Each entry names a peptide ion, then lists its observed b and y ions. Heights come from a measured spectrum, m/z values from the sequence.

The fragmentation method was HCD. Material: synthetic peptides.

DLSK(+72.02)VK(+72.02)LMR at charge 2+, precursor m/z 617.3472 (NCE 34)
'175.12': 41 = y1
'229.12': 27 = b2
'306.16': 19 = y2
'316.15': 4 = b3
'419.24': 26 = y3
'459.78': 8 = y6(2+)
'503.29': 10 = y7(2+)
'516.27': 2 = b4
'619.36': 74 = y4
'718.43': 100 = y5
'918.54': 35 = y6
'1005.58': 88 = y7

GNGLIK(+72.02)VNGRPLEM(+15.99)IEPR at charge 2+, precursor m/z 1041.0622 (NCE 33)
'175.12': 22 = y1
'229.09': 7 = b3
'272.17': 100 = y2
'342.18': 8 = b4
'455.26': 5 = b5
'1081.61': 10 = b10
'1420.79': 12 = b13
'1809.95': 9 = b16

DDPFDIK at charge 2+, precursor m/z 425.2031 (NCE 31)
'147.11': 52 = y1
'231.06': 32 = b2
'260.20': 63 = y2
'310.18': 62 = y5(2+)
'328.11': 1 = b3
'367.69': 2 = y6(2+)
'375.22': 17 = y3
'475.18': 2 = b4
'522.29': 31 = y4
'590.21': 1 = b5
'619.34': 100 = y5
'703.29': 1 = b6
'734.37': 2 = y6

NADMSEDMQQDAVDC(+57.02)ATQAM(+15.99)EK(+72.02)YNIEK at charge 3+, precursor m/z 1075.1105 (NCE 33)
'147.11': 43 = y1
'186.09': 89 = b2
'276.16': 88 = y2
'301.11': 95 = b3
'503.28': 58 = y4
'666.35': 100 = y5
'763.26': 49 = b7
'866.46': 63 = y6
'1142.54': 62 = y8

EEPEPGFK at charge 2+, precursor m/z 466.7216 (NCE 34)
'147.11': 37 = y1
'259.09': 9 = b2
'294.18': 8 = y2
'337.68': 24 = y6(2+)
'351.20': 8 = y3
'448.26': 100 = y4
'577.30': 7 = y5
'674.35': 28 = y6

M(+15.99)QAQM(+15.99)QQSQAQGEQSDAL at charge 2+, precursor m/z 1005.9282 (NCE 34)
'132.10': 10 = y1
'203.14': 17 = y2
'276.10': 100 = b2
'347.14': 68 = b3
'405.20': 55 = y4
'475.20': 60 = b4
'533.26': 78 = y5
'622.23': 33 = b5
'750.29': 42 = b6
'878.35': 42 = b7
'918.42': 17 = y9
'965.38': 19 = b8
'1164.48': 24 = b10

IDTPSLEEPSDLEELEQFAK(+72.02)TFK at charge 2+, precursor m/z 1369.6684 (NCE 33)
'147.11': 21 = y1
'229.12': 28 = b2
'294.18': 32 = y2
'330.17': 46 = b3
'395.23': 67 = y3
'427.22': 100 = b4
'514.25': 21 = b5
'595.34': 58 = y4
'666.38': 69 = y5
'756.38': 14 = b7
'813.45': 54 = y6
'885.42': 15 = b8
'941.51': 52 = y7
'1070.55': 50 = y8
'1183.64': 42 = y9
'1312.68': 32 = y10
'1441.72': 36 = y11
'1554.81': 30 = y12
'1756.86': 13 = y14
'1853.92': 98 = y15

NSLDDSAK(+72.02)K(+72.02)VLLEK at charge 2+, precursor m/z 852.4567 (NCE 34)
'147.11': 86 = y1
'202.08': 62 = b2
'276.16': 31 = y2
'315.17': 100 = b3
'389.24': 53 = y3
'502.32': 64 = y4
'601.39': 57 = y5
'801.51': 35 = y6
'1001.62': 58 = y7
'1072.66': 33 = y8
'1159.69': 26 = y9
'1274.72': 25 = y10
'1389.75': 48 = y11

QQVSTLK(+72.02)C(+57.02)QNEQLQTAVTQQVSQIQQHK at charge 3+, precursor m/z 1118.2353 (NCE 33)
'147.11': 20 = y1
'257.12': 70 = b2
'284.17': 26 = y2
'356.19': 14 = b3
'412.23': 17 = y3
'429.24': 15 = b7(2+)
'540.29': 32 = y4
'653.37': 40 = y5
'857.47': 14 = b7
'868.46': 100 = y7
'967.53': 60 = y8
'1168.60': 31 = y20(2+)
'1223.65': 21 = y10
'1324.70': 83 = y11
'1423.77': 40 = y12
'1494.80': 34 = y13
'1595.85': 25 = y14

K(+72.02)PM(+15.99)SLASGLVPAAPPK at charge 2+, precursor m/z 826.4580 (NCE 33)
'147.11': 4 = y1
'244.17': 15 = y2
'298.18': 8 = b2
'341.22': 100 = y3
'412.26': 10 = y4
'445.21': 7 = b3
'487.25': 4 = b9(2+)
'532.24': 4 = b4
'580.35': 33 = y6
'585.32': 5 = b11(2+)
'645.33': 4 = b5
'656.35': 3 = b13(2+)
'679.41': 4 = y7
'716.36': 6 = b6
'726.40': 8 = y15(2+)
'792.50': 2 = y8
'803.40': 2 = b7
'849.52': 6 = y9
'860.42': 4 = b8
'936.55': 14 = y10
'973.50': 8 = b9
'1007.59': 16 = y11
'1120.67': 4 = y12
'1169.62': 11 = b11
'1207.70': 10 = y13
'1311.70': 4 = b13
'1354.74': 3 = y14